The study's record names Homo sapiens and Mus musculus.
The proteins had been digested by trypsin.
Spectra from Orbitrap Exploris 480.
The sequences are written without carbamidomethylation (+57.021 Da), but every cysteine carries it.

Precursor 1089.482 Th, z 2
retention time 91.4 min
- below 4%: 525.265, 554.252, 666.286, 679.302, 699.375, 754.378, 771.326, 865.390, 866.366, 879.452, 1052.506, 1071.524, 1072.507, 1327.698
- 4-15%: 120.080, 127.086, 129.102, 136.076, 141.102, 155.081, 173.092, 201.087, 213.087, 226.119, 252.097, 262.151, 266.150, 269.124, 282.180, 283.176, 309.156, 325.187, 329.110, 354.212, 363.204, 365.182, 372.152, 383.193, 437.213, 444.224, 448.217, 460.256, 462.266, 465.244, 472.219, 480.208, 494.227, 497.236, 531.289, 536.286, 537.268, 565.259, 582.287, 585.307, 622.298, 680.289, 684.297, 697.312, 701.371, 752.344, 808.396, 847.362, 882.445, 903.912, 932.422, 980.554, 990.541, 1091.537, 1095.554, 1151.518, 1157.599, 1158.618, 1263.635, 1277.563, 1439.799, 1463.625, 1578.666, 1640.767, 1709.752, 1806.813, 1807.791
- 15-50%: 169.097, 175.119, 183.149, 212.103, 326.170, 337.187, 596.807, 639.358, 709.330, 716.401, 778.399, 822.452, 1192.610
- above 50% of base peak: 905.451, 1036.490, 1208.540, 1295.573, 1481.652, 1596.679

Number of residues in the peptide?
20 residues.

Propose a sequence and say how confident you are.
AENGPIDWSGDMPVSCSLSR
Probability: 0.99
Other contenders: none close

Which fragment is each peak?
mz,ion
127.086,internal GP-28
155.081,internal GP
173.092,a2
175.119,y1
201.087,b2
262.151,y2
269.124,internal NGP
326.170,internal PID
372.152,b4
383.193,internal GPID
462.266,y4
565.259,b6-17
582.287,b6
622.298,y5
679.302,b7-18
680.289,b7-17
697.312,b7
709.330,y6
808.396,y7
865.390,b8-18
866.366,b8-17
903.912,y16^2
905.451,y8
932.422,y17^2
1036.490,y9
1151.518,y10
1208.540,y11
1277.563,y12-18
1295.573,y12
1481.652,y13
1578.666,y14-18
1596.679,y14
1709.752,y15
1806.813,y16

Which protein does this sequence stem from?
Serine/threonine-protein kinase TBK1 (TBK1, Q9UHD2, Homo sapiens), residues 252 to 271.

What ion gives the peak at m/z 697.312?
The identity of the m/z 697.312 peak is b7: the first 7 residues (AENGPID), charge 1+.

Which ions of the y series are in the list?
y1, y2, y4, y5, y6, y7, y8, y9, y10, y11, y12, y13, y14, y15, y16 and y17.

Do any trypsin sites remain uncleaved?
Missed cleavages: none.